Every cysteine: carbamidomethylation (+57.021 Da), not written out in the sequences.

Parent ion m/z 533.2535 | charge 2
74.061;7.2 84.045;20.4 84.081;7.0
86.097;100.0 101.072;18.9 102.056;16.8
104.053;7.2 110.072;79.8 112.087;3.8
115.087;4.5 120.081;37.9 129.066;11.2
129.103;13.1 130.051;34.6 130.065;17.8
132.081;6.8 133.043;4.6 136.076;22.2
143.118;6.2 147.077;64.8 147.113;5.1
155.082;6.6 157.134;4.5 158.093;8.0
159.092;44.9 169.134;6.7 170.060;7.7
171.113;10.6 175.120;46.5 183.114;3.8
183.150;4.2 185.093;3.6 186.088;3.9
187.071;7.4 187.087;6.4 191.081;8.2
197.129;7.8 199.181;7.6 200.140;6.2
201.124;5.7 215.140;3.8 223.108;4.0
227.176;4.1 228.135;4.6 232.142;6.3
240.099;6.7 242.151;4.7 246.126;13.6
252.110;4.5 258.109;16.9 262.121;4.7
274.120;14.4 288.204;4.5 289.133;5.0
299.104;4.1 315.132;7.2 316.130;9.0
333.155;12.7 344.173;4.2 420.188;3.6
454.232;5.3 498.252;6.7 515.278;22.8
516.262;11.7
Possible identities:
1. AGEQLFSWQ (90%)
Mods: none | Elemental formula: C49H68N12O15 | Monoisotopic mass: 1064.4927 Da | Intensity explained: 51% | Bonds covered: 5 of 8 | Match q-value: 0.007 | From protein: Glucose-specific phosphotransferase enzyme IIA component (crr, A0ABY3ZB41) | Position in protein: 141-149 | Taxon: Streptomyces rimosus | Observed mass: 1064.492 Da | Order taken from the database: A1-G2, Q4-F6
Peak annotations: 84.05 is Imm-E-H2O, 86.10 is Imm-L/I, 101.07 is a2, 102.06 is Imm-E, 120.08 is Imm-F, 129.07 is b2, 130.05 is y1-NH3, 147.08 is y1, 159.09 is Imm-W, 187.07 is int GE, 240.10 is b3-H2O, 242.15 is int QL, 246.13 is int SW-CO, 258.11 is b3, 274.12 is int SW, 315.13 is int GEQ, 316.13 is y2-NH3, 333.16 is y2, 420.19 is y3

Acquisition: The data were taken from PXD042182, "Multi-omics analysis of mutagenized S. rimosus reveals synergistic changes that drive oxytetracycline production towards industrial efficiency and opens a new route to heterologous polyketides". The sample was sourced from Streptomyces rimosus subsp. rimosus. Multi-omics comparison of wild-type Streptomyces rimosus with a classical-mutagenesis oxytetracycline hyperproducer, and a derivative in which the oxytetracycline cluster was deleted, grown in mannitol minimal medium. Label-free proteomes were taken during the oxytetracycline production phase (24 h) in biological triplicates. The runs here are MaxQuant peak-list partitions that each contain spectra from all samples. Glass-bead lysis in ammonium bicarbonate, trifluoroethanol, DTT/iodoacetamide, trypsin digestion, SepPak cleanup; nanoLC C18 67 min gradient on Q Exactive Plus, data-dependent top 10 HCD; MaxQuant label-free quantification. Sample conditions: material: cells. The protease used was trypsin. Charge deconvolution was applied to those fragments whose charge was readable.